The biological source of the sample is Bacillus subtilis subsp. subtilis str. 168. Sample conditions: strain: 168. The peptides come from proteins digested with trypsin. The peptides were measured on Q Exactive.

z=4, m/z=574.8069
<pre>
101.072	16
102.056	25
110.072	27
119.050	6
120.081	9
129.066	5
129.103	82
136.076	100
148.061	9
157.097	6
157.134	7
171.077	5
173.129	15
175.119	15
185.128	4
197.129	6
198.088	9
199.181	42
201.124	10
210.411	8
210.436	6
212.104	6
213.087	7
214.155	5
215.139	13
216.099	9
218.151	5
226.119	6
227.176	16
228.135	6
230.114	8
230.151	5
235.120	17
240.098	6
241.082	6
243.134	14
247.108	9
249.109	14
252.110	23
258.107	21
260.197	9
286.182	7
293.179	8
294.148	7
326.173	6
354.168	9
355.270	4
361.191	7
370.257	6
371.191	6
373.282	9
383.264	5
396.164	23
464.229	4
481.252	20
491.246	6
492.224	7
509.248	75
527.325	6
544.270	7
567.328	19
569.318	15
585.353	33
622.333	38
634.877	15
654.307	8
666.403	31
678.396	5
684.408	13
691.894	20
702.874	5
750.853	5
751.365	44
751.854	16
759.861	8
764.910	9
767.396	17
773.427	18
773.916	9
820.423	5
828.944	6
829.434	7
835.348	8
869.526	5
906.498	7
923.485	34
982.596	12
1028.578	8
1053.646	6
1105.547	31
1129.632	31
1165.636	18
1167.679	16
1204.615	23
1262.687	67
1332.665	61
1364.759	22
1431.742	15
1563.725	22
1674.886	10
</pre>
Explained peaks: y(2) +LK = 260.20, y(3) +L = 373.28, y(7) = 869.53, y(8) +L = 982.60, y(9) +A = 1053.65, y(9)^2 = 527.33, y(10) +N = 1167.68, y(11)^2 +T = 634.88, y(12)^2 +N = 691.89, y(13)^2 +Y = 773.43, y(14) +E = 1674.89, b(2) +HN = 252.11, b(4) +SG = 396.16, b(5) +I = 509.25, b(6) +L = 622.33, b(7) +E = 751.37, y(1)-H2O = 129.10, y(3)-H2O = 355.27, y(12)-H2O = 1364.76, y(13)-NH3^2 = 764.91, y(14)-H2O^2 = 828.94, y(14)-NH3^2 = 829.43, b(5)-NH3 = 492.22, a(5) = 481.25, internal PDL = 326.17, imm(Q) = 101.07, imm(E) = 102.06, imm(H) = 110.07, imm(Y) = 136.08
Sequence: HNSGILEYNTNALQRPDLLK [0.99]
Mods: none
Calculated mass: 2295.1971 Da
Share of listed intensity explained: 42%
Bonds covered: 13 of 19
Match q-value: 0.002
Organism: Bacillus subtilis
Measured neutral mass: 2295.198 Da
Order not shown by the fragments: H1-N2, S3-G4, Q14-D17, L19-K20